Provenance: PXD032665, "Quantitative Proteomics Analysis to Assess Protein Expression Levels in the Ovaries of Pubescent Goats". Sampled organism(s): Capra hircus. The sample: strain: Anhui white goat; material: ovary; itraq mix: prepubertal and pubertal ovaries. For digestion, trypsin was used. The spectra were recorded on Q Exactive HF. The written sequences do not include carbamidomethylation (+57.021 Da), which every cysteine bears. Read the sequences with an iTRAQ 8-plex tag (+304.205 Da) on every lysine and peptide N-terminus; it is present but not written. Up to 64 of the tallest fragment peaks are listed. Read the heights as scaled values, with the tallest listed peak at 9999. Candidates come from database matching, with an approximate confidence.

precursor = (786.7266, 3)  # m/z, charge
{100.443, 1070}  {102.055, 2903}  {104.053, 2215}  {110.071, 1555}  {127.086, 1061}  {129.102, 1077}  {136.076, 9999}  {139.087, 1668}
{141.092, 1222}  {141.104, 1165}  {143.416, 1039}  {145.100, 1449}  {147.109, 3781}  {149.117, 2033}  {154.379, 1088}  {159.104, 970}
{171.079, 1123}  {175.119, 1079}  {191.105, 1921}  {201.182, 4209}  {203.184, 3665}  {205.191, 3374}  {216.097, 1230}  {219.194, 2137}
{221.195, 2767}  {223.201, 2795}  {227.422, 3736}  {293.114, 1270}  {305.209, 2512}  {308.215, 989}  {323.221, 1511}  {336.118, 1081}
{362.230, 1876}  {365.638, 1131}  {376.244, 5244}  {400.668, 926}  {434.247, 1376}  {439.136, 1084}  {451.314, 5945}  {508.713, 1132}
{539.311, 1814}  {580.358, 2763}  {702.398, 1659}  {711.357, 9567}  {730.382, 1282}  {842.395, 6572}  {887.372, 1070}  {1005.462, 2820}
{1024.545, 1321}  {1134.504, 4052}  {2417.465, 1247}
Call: AYGDMYELSTNTQEK
P(correct): 99%
Alternative assignments: none in contention
Mods: only the fixed ones; Elemental formula: C88[13C]14H160N24[15N]2O35S; Share of listed intensity explained: 49%; Bond coverage: 9 of 14; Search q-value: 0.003; Measured neutral mass: 2357.158 Da; Stretches of unproven order: G3-D4, L8-S9, T10-Q13
Peaks accounted for:
102.055 imm(E)
104.053 imm(M)
136.076 imm(Y)
216.097 int TN
305.209 whole tag
336.118 int YGD
376.244 b(1)
451.314 y(1)
539.311 b(2)
580.358 y(2)
711.357 b(4)
842.395 b(5)
1005.462 b(6)
1024.545 y(6)
1134.504 b(7)